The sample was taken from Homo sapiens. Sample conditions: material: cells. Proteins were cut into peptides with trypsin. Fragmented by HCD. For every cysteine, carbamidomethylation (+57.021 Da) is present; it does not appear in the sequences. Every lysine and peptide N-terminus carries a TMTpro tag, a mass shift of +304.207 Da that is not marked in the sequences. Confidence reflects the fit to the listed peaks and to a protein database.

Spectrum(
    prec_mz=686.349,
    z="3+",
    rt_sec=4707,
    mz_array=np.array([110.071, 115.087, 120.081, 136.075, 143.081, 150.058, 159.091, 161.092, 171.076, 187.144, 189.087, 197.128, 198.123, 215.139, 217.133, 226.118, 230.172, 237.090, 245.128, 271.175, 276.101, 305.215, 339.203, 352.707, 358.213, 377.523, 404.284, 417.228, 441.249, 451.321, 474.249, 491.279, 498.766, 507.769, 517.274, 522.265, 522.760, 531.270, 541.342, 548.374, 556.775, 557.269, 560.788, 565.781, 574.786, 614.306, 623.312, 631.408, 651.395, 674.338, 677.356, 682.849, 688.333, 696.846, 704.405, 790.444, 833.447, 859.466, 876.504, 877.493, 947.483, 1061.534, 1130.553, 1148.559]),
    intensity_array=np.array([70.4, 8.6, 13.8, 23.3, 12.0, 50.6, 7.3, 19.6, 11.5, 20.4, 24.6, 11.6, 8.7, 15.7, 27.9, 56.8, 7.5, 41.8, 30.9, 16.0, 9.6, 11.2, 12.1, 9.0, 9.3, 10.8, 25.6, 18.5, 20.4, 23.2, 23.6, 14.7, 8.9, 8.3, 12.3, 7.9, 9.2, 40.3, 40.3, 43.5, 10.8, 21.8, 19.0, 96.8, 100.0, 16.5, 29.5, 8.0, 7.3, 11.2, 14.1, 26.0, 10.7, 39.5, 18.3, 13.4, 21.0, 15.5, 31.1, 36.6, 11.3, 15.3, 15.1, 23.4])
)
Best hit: VHYENNSPFLTITSM, 0.99
Explained intensity: 67%
Backbone bonds with an ion: 11 of 14
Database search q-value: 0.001
From protein: Dolichyl-diphosphooligosaccharide--protein glycosyltransferase subunit 1 (RPN1, P04843)
Position in protein: 216-230
Taxon: Homo sapiens
Observed mass: 2056.025 Da
Termini: one end was not made by the enzyme
Residues the ladder does not order: L10-T13
Fragment assignments:
* 110.07 = immonium H
* 120.08 = immonium F
* 136.08 = immonium Y
* 150.06 = y1
* 161.09 = internal TS-28
* 171.08 = internal TS-18
* 187.14 = internal LT-28
* 189.09 = internal TS
* 197.13 = internal LT-18
* 215.14 = internal LT
* 217.13 = internal PF-28
* 237.09 = y2
* 245.13 = internal PF
* 271.18 = b2^2+
* 305.22 = whole tag
* 352.71 = b3^2+
* 358.21 = internal PFL
* 404.28 = b1
* 417.23 = b4^2+
* 474.25 = b5^2+
* 522.27 = b6-18^2+
* 522.76 = b6-17^2+
* 531.27 = b6^2+
* 541.34 = b2
* 565.78 = b7-18^2+
* 574.79 = b7^2+
* 614.31 = b8-18^2+
* 623.31 = b8^2+
* 688.33 = b9-17^2+
* 696.85 = b9^2+
* 704.41 = b3
* 833.45 = b4
* 947.48 = b5
* 1061.53 = b6
* 1130.55 = b7-18
* 1148.56 = b7